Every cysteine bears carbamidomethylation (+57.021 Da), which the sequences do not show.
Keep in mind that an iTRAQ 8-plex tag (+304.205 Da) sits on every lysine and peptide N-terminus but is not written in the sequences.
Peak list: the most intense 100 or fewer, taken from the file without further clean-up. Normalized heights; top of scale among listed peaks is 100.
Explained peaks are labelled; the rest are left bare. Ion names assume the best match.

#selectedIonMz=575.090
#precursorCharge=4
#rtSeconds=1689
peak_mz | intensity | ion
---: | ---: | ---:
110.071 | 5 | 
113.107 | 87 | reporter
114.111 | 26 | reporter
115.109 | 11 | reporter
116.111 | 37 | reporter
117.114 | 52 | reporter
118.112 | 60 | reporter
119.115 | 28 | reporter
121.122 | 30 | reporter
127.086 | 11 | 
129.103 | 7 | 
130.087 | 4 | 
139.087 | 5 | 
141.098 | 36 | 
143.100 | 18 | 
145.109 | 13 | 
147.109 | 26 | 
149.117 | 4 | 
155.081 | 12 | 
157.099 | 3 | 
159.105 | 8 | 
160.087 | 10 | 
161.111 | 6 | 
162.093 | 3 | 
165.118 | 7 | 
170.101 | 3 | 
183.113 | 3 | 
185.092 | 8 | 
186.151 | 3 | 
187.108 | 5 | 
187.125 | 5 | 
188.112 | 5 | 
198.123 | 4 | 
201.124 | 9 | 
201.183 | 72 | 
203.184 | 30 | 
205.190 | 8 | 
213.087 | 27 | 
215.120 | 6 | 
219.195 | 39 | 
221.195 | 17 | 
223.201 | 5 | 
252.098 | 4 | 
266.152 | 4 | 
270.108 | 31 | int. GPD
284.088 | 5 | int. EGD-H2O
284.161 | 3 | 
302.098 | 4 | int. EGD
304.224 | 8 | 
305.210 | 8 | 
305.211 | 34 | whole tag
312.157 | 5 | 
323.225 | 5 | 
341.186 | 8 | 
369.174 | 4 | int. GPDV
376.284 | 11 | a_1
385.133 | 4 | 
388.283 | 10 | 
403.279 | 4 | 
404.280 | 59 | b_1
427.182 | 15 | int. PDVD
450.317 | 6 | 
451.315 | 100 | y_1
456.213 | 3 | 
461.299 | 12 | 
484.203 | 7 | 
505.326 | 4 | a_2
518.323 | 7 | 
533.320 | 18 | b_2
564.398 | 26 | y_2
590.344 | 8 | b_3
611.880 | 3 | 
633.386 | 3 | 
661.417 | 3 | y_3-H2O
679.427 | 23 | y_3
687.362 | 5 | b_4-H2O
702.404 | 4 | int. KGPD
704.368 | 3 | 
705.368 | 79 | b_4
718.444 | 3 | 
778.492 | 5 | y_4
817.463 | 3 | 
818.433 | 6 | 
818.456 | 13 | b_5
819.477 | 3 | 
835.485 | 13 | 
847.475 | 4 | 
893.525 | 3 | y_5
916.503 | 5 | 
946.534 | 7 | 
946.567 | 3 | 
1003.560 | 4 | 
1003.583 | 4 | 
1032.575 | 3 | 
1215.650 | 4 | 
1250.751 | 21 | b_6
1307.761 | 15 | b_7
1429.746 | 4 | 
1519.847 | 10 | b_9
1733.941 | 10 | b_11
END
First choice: VEGDLKGPDVDIK (confident)
Calculated monoisotopic mass: 2296.3406 Da; Intensity explained: 59%; Bond coverage: 12 of 12; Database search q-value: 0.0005; Protein: AHNAK nucleoprotein (Ahnak, E9Q616); Species: Mus musculus; Observed mass: 2296.331 Da; Order not fixed by the main ion series: none

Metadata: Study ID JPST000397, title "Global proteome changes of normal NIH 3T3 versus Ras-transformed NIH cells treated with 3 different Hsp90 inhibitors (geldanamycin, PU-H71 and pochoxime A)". The sample under study is from Mus musculus. Protease for the digest: trypsin. MS/MS acquired on TripleTOF 5600.